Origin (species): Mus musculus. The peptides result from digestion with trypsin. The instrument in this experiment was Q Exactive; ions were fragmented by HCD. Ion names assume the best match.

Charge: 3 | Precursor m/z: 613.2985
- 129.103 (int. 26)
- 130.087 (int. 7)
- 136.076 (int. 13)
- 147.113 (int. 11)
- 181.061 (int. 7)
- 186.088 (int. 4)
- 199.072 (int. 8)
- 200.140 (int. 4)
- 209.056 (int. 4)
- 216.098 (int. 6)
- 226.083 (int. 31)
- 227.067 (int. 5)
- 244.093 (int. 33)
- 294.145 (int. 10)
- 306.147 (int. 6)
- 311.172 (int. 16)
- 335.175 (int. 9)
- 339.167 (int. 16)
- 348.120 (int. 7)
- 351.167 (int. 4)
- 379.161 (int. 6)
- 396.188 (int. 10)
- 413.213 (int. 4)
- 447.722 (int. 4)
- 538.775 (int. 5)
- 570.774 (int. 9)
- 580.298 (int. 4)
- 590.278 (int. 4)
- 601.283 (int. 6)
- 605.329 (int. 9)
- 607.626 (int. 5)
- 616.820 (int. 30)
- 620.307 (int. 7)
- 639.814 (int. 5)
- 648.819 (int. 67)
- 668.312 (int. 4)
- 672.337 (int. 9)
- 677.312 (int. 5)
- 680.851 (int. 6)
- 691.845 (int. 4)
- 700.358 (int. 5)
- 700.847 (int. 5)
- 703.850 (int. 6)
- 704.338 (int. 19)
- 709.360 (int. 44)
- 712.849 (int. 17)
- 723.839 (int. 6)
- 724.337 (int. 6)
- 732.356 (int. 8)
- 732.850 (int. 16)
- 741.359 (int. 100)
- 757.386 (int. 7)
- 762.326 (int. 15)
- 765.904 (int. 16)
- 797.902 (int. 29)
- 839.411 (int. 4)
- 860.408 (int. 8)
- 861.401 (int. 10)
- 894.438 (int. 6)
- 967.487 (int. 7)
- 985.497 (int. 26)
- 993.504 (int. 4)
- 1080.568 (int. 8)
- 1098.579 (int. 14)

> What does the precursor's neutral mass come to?
Taking the proton mass 1.00728 off the m/z and then multiplying by 3 gives 1836.874 Da.

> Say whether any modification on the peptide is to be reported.
Yes; oxidation on M8.

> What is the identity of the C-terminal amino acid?
K, lysine.

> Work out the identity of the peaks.
y1 +K at 147.113, y3 +GM at 335.175, y5 +HE at 601.283, y7 +HR at 894.438, y7 2+ at 447.722, y8 +V at 993.504, y9 2+ +M[Oxidation] at 570.774, y10 2+ +V at 620.307, y11 2+ +G at 648.819, y12 2+ +Q at 712.849, y13 2+ +G at 741.359, y14 2+ +L at 797.902, b2 +EN at 244.093, y1-H2O at 129.103, y1-NH3 at 130.087, y9-CH4SO 2+ at 538.775, y11-CH4SO 2+ at 616.820, y11-H2O 2+ at 639.814, y12-CH4SO 2+ at 680.851, y12-H2O 2+ at 703.850, y12-NH3 2+ at 704.338, y13-CH4SO 2+ at 709.360, y13-H2O 2+ at 732.356, y13-NH3 2+ at 732.850, y14-CH4SO 2+ at 765.904, b2-H2O at 226.083, b2-NH3 at 227.067, b3-H2O at 339.167, b4-H2O at 396.188, a2 at 216.098, prec-NH3 3+ at 607.626, internal GQ at 186.088, internal NLGQ at 413.213

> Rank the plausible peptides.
{"ENLGQGVM[Oxidation]VHRHEGMK": "secure, 99%"}
Likely co-fragmented peptide: KLGGPQEEQIK, charge 2, m/z 613.84; its peaks: b9 at 967.487, y9 at 985.497, b10 at 1080.568, y10 at 1098.579